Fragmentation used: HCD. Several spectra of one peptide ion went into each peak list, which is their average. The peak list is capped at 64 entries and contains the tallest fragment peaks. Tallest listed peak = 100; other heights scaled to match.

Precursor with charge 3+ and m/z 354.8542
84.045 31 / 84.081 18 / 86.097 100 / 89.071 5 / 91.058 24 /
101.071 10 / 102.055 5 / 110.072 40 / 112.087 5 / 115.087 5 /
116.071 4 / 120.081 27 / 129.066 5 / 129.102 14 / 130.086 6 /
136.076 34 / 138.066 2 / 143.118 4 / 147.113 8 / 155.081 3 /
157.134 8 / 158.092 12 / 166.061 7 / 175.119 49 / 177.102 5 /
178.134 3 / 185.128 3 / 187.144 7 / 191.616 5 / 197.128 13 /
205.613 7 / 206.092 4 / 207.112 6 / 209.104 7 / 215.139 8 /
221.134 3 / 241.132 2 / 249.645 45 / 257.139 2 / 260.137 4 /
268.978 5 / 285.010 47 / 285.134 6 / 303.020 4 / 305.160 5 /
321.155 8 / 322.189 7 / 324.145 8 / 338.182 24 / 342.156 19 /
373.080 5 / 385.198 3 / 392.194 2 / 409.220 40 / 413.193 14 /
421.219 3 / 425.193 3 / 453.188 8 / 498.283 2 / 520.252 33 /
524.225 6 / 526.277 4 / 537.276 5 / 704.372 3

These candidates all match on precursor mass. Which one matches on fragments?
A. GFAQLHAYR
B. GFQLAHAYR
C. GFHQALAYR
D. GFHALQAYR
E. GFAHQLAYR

The answer is GFHALQAYR, option D.

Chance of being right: 99%
Peak assignments: 175.12 -> y1, 338.18 -> y2, 409.22 -> y3, 537.28 -> y4, 342.16 -> b3, 413.19 -> b4, 526.28 -> b5, 158.09 -> y1-NH3, 321.16 -> y2-NH3, 392.19 -> y3-NH3, 520.25 -> y4-NH3, 704.37 -> y6-NH3, 421.22 -> y7-NH3^2+, 324.15 -> b3-H2O, 177.10 -> a2, 385.20 -> a4, 498.28 -> a5, 157.13 -> AL-CO internal, 185.13 -> AL internal, 209.10 -> HA internal, 257.14 -> FH-CO internal, 285.13 -> FH internal, 322.19 -> HAL internal, 84.05 -> imm(Q-NH3), 86.10 -> imm(L/I), 101.07 -> imm(Q), 110.07 -> imm(H), 112.09 -> imm(R-NH3), 120.08 -> imm(F), 136.08 -> imm(Y)